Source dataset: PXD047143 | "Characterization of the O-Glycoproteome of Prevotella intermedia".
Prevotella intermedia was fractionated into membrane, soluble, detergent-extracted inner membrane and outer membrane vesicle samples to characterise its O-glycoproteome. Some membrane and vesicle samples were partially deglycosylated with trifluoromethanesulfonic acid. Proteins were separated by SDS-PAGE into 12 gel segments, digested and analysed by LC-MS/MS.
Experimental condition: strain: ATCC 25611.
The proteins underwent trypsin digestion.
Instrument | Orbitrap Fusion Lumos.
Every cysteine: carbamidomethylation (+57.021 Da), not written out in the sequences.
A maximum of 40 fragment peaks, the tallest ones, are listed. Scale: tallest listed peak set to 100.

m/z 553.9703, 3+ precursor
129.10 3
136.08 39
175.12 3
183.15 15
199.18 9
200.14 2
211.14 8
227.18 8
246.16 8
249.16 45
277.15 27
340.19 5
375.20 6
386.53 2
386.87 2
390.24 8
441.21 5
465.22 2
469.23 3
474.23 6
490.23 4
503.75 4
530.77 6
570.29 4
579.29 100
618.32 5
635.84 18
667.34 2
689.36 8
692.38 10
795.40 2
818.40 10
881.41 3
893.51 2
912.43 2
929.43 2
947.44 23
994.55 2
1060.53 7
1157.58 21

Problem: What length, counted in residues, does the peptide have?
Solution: Residues: 14.

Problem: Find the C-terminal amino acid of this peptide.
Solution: R = arginine.

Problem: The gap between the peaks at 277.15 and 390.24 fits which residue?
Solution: The gap is 113.09, which matches leucine or isoleucine (L/I), residue mass 113.08.

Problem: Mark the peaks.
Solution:
175.12: y1 +R
246.16: y2 +A
375.20: y3 +E
490.23: y4 +D
618.32: y5 +K
689.36: y6 +A
818.40: y7 +E
947.44: y8 +E
474.23: y8++
1060.53: y9 +I
530.77: y9++
1157.58: y10 +P
579.29: y10++
635.84: y11++ +L
692.38: y12++ +L
277.15: b2 +YL
390.24: b3 +L
929.43: y8-H2O
465.22: y8-H2O++
570.29: y10-H2O++
249.16: a2
183.15: int LP-CO
199.18: int LL-CO
200.14: int AK
211.14: int LP
227.18: int LL
340.19: int PIE
469.23: int PIEE
136.08: immonium Y

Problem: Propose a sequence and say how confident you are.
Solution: {"YLLLPIEEAKDEAR": "99%"}

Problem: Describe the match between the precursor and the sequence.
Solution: Theoretical m/z 553.9699; mass error +0.7 ppm.

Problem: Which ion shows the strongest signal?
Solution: The m/z 579.29 peak is y10++, meaning the last 10 residues (PIEEAKDEAR), charge 2+.

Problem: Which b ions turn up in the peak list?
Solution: b2 and b3.

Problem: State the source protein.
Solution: 2,6-beta-D-fructofuranosidase (CTM50_06875, A0A2D3NBH7), residues 44 to 57; it is shared, with other genes numbering 10.